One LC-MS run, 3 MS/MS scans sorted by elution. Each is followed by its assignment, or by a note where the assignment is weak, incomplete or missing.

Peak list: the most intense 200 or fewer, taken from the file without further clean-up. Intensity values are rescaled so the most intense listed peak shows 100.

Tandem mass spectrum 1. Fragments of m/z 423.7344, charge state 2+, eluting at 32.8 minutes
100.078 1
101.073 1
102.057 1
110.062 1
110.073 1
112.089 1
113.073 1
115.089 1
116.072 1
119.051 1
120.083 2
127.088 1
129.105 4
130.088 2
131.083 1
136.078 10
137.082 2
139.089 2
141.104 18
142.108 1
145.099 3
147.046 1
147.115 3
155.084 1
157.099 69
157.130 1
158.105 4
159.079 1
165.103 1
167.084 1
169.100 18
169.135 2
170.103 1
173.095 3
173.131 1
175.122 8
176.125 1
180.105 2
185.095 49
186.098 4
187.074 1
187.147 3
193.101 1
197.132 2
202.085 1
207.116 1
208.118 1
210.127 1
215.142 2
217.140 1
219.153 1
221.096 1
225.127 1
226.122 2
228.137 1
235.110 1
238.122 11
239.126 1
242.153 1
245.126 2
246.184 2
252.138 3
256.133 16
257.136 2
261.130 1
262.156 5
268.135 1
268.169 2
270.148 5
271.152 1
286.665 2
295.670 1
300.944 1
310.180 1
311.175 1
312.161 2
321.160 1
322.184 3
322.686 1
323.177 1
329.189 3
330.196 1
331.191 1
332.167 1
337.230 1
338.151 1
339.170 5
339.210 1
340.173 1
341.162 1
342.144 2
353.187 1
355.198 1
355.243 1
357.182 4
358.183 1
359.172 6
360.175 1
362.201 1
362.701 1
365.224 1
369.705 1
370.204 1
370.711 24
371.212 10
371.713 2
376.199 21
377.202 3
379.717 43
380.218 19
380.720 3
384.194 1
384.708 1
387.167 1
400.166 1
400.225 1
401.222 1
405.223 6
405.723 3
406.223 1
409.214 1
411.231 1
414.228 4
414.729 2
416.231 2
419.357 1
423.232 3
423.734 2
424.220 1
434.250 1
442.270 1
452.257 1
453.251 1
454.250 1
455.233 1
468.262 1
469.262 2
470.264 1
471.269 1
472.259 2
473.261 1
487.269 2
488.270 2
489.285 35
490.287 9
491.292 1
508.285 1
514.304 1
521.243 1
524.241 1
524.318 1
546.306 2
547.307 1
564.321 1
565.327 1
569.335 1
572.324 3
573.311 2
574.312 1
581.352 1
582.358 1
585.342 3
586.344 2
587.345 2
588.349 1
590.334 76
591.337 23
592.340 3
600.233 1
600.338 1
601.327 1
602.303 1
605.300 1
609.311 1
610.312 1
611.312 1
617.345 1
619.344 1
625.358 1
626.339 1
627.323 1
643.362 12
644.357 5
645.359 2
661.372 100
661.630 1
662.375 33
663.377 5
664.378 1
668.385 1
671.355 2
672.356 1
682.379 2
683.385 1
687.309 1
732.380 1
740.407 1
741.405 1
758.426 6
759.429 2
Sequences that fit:
- YGTITYK at M+1	70%
Peak identities: 129.105 y1-H2O; 130.088 y1-NH3; 136.078 imm(Y); 137.082 imm(Y)+i; 147.115 y1; 193.101 a2; 221.096 b2; 310.180 y2; 411.231 y3; 414.228 prec-H2O²⁺; 414.729 prec-H2O²⁺+i; 423.232 prec²⁺; 423.734 prec²⁺+i; 524.318 y4; 625.358 y5; 682.379 y6; 683.385 y6+i

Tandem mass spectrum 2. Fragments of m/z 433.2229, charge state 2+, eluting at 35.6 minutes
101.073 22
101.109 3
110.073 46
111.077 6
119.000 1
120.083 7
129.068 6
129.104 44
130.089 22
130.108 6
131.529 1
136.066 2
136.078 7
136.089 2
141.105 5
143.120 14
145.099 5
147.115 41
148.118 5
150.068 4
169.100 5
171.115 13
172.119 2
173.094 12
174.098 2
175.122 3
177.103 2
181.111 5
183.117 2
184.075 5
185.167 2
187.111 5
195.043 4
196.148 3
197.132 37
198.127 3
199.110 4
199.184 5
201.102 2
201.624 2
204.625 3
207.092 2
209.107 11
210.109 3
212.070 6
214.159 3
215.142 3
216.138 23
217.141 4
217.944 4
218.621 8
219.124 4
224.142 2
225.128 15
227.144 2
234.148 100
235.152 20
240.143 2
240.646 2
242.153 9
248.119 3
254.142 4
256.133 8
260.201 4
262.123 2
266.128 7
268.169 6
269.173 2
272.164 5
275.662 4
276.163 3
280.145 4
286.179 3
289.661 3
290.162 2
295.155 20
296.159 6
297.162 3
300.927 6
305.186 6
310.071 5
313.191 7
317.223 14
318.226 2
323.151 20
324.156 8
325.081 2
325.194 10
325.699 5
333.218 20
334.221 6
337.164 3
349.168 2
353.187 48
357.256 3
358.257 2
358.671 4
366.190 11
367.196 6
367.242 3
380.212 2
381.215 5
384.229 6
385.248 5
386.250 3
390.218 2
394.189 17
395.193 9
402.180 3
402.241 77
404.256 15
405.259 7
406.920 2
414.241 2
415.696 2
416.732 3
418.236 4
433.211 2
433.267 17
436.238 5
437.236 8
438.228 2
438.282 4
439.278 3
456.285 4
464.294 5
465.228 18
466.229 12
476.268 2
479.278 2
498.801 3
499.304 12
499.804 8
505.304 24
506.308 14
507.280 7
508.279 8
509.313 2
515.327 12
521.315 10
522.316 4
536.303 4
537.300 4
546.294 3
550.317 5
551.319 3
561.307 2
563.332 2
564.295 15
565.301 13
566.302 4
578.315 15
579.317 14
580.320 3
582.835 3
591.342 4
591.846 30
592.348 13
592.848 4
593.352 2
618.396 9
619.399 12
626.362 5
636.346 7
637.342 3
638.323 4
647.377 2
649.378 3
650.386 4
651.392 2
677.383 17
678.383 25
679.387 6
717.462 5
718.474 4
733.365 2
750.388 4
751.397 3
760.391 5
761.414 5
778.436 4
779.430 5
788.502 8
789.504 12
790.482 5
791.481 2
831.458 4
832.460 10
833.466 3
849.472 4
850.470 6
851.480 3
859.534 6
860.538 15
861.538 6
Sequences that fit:
- NNDGFGLK at M+1	90%
Peak identities: 101.109 imm(K); 120.083 imm(F); 129.104 y1-H2O; 130.089 y1-NH3; 130.108 y1-H2O+i; 147.115 y1; 148.118 y1+i; 201.102 a2; 212.070 b2-NH3; 260.201 y2; 317.223 y3; 318.226 y3+i; 464.294 y4; 521.315 y5; 522.316 y5+i; 636.346 y6; 733.365 y7-NH3; 750.388 y7; 751.397 y7+i

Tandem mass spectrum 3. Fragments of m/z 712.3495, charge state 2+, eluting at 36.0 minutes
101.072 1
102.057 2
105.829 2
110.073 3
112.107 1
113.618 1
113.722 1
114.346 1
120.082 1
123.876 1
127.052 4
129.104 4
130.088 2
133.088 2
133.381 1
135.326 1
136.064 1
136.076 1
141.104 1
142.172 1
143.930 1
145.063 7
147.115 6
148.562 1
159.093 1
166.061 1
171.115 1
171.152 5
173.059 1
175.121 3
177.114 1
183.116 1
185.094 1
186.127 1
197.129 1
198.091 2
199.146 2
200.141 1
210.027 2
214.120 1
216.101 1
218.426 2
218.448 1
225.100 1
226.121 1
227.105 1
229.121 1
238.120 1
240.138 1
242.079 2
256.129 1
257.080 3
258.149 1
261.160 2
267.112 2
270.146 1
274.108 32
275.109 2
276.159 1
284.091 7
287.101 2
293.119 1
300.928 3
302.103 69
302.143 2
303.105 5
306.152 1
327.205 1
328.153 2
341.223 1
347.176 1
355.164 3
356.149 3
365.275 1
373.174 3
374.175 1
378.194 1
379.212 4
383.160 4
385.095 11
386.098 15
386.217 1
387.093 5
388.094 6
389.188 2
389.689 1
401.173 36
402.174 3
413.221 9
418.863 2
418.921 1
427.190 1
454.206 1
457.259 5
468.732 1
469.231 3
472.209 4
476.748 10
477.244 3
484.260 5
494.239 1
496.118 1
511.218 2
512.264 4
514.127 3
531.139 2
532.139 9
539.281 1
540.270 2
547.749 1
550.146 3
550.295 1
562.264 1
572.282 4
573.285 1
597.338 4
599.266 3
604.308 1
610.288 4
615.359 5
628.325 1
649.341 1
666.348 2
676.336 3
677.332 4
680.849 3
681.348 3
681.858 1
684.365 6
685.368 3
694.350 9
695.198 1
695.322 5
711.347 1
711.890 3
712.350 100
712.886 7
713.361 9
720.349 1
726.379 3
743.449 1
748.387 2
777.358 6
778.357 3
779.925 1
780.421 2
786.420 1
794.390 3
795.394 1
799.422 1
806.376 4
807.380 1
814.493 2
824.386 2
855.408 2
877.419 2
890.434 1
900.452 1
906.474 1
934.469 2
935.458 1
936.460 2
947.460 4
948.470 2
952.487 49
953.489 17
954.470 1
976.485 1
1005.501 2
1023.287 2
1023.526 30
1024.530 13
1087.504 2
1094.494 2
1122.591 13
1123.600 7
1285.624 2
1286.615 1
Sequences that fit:
- [Carbamidomethyl]-DEVAPEELAHEK	75%
Peak identities: 102.057 imm(E); 110.073 imm(H); 129.104 y1-H2O; 130.088 y1-NH3; 145.063 a1; 147.115 y1; 171.115 internal VA; 173.059 b1; 227.105 internal PE; 229.121 internal EV; 258.149 y2-H2O; 267.112 internal HE; 274.108 a2; 275.109 a2+i; 276.159 y2; 284.091 b2-H2O; 302.103 b2; 303.105 b2+i; 356.149 internal PEE; 373.174 a3; 374.175 a3+i; 383.160 b3-H2O; 401.173 b3; 402.174 b3+i; 413.221 y3; 427.190 internal APEE; 454.206 b4-H2O; 472.209 b4; 476.748 y8²⁺; 484.260 y4; 512.264 y9²⁺; 540.270 internal PEELA; 597.338 y5; 677.332 internal PEELAH; 712.350 prec²⁺; 726.379 y6; 934.469 y8-H2O; 935.458 y8-NH3; 936.460 y8-NH3+i; 952.487 y8; 953.489 y8+i; 1005.501 y9-H2O; 1023.526 y9; 1024.530 y9+i; 1122.591 y10; 1123.600 y10+i

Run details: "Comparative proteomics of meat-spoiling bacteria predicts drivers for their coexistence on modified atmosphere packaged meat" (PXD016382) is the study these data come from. Sample details: material: bacterial cells; medium: meat simulation medium; time: exponential growth phase. Peptides were produced with trypsin as the protease. The mass spectrometer used was Q Exactive HF-X, with HCD as the fragmentation method.